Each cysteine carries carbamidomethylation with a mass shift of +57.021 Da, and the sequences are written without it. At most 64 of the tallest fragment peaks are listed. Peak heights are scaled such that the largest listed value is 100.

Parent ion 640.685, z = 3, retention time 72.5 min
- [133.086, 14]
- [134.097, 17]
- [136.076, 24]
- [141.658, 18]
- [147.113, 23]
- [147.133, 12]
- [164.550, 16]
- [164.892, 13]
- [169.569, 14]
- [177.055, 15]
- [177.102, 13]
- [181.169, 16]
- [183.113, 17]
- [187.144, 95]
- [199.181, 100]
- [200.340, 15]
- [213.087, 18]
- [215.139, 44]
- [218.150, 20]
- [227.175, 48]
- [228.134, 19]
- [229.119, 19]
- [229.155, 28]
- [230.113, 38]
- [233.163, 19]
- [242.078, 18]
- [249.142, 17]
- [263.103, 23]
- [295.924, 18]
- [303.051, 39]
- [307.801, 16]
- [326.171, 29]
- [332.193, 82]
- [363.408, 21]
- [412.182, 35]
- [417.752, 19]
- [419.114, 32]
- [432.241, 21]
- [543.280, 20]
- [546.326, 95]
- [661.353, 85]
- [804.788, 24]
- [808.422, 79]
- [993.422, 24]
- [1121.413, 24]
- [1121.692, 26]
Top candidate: GGSDLILIETIFDTLNAK
Confidence: good, 90%
Modifications: none
Share of listed intensity explained: 31%
Fragment ions: 147.113 y1, 218.150 y2, 332.193 y3, 412.182 b5-H2O, 543.280 b6, 546.326 y5, 661.353 y6, 808.422 y7

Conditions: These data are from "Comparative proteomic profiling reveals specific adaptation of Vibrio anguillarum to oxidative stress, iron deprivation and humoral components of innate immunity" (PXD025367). The specimen is from Vibrio anguillarum. For digestion, trypsin was used. Note that the data were acquired on Q Exactive with HCD fragmentation.